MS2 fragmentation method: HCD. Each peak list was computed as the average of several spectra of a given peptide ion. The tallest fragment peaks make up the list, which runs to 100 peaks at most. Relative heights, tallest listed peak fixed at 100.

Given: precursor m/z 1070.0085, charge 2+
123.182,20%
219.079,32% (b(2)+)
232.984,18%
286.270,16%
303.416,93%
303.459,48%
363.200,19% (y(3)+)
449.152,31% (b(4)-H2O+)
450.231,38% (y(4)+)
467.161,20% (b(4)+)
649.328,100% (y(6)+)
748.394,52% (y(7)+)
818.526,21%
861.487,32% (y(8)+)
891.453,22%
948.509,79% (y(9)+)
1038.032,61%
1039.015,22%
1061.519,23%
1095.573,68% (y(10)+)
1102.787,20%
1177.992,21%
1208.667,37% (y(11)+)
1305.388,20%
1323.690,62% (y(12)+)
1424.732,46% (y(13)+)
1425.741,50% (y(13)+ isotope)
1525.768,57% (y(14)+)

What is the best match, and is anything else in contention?
AM[+15.9949]M[+15.9949]TFTTDLFSLVAQSSTR (very strong, 99%)

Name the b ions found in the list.
b2 and b4.

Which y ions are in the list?
y3, y4, y6, y7, y8, y9, y10, y11, y12, y13 and y14.